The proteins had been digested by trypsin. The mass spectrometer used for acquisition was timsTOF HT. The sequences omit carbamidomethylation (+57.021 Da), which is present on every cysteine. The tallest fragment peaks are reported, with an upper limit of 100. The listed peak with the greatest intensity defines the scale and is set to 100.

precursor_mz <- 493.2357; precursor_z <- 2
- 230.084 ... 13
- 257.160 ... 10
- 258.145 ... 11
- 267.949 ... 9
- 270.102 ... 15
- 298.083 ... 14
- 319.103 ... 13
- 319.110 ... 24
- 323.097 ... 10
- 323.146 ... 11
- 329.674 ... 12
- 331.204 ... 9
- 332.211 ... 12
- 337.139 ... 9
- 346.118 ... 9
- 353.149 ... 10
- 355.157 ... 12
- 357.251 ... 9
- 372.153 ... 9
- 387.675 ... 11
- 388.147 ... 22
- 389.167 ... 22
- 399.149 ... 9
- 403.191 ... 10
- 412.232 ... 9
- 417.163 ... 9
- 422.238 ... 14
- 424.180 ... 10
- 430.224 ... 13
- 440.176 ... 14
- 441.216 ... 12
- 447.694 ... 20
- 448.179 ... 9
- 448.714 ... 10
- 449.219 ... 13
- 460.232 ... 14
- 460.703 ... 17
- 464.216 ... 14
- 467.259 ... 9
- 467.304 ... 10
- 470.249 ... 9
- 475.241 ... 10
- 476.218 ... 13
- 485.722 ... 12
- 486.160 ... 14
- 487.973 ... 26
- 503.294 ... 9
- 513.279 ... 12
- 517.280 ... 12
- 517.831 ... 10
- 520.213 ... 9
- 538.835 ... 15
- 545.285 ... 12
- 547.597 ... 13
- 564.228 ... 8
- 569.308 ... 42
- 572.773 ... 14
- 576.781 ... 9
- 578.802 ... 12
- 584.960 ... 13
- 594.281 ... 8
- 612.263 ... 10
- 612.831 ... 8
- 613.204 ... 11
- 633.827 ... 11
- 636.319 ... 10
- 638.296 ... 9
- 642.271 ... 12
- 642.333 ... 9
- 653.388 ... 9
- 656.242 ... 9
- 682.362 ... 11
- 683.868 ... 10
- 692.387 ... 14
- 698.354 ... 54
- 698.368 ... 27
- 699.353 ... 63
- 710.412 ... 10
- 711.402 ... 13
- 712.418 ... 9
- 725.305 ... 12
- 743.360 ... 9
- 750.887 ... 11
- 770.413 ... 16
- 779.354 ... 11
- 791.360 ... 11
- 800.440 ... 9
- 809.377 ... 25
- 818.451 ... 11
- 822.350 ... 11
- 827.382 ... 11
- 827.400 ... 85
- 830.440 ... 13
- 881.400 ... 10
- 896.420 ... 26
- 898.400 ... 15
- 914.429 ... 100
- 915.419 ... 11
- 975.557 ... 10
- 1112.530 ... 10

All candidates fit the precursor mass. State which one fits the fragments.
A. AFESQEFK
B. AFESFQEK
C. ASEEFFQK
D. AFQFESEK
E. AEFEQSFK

Choose C, ASEEFFQK. Totals of matched b and y ions: 1 for A, 1 for B, 7 for C, 1 for D and 1 for E.

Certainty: firm
Assignments:
m/z 914.429: y7+
m/z 827.400: y6+
m/z 698.354: y5+
m/z 569.308: y4+
m/z 896.420: y7-H2O+
m/z 809.377: y6-H2O+
m/z 389.167: a4+
m/z 422.238: y3+
m/z 258.145: y2-NH3+
m/z 448.714: y7-H2O++
m/z 257.160: y2-H2O+
m/z 417.163: b4+
m/z 399.149: b4-H2O+
m/z 564.228: b5+